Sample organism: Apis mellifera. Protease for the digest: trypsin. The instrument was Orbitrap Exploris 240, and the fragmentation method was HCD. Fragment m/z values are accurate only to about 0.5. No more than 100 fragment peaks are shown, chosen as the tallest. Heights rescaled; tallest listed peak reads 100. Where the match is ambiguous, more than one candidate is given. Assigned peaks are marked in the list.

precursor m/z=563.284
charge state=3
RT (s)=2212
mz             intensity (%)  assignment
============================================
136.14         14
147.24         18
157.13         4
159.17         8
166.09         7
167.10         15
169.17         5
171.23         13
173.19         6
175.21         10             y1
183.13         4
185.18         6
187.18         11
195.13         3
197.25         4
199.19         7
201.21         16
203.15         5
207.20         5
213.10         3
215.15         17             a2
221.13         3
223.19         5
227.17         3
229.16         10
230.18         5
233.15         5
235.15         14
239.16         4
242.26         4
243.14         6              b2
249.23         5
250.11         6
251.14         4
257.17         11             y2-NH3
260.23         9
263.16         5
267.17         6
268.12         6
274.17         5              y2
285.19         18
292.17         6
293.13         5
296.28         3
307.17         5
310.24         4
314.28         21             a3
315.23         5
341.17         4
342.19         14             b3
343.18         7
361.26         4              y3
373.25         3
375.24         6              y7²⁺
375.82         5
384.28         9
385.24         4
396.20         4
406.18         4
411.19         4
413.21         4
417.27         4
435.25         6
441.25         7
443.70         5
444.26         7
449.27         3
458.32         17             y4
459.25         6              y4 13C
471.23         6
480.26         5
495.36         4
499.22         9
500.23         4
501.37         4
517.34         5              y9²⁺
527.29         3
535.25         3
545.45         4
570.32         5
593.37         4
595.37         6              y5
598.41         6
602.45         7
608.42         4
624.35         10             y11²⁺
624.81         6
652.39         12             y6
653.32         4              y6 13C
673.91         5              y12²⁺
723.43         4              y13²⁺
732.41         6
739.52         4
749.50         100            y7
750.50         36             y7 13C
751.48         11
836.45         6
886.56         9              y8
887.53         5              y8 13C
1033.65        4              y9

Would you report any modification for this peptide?
Yes (cyclisation to pyroglutamate on the N-terminus).

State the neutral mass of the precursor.
The neutral mass is 1686.830 Da, from (m/z − 1.00728) × 3.

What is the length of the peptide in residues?
Length: 15 residues.

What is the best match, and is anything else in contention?
(pyro)-QMVVDVFHPGHPSVR
Match confidence: 99%